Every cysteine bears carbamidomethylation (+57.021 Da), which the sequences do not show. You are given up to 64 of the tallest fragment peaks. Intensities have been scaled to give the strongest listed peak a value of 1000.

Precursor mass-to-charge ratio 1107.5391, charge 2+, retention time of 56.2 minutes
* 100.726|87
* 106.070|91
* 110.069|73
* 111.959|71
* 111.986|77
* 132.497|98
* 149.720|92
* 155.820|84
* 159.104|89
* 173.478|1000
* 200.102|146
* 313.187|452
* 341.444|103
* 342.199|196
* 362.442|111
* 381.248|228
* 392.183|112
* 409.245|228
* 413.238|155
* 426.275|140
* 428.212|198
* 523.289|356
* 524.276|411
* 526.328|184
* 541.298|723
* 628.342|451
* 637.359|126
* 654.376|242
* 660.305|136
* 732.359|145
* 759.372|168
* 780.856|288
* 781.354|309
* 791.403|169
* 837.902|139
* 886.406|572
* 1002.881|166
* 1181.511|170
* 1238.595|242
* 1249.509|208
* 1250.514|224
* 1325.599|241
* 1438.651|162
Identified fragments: y8 at 886.406; y11 +DM[Oxidation]T at 1249.509; y14(2+) +PTI at 780.856; b2 +QA at 200.102; b3 +L at 313.187; b4 +I at 426.275; b5 +D at 541.298; b6 +L at 654.376; b4-NH3 at 409.245; b5-H2O at 523.289; b5-NH3 at 524.276; b6-NH3 at 637.359; internal-ALID at 413.238; Imm-H at 110.069; y14(2+) isotope at 781.354; y11 isotope at 1250.514
Peptide: QALIDLPTIDM[Oxidation]TPFQESAAH
Conf.: strong, 90%
Also possible: none
Formula: C97H152N24O33S
Precursor mass error: -1.7 ppm
Matched intensity: 48%
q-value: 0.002
Neutral mass: 2213.064 Da

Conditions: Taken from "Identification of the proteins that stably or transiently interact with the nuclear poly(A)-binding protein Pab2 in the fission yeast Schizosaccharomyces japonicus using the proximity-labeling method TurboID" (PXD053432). The sample comes from Schizosaccharomyces japonicus. Experimental condition: material: vegetative cells; genotype: Pab2-TurboID fusion; treatment: bait: Pab2-TurboID proximity labeling; extract: streptavidin enrichment of biotinylated proteins. Digestion protease: trypsin. The mass spectrometer used was Orbitrap Fusion, with HCD as the fragmentation method.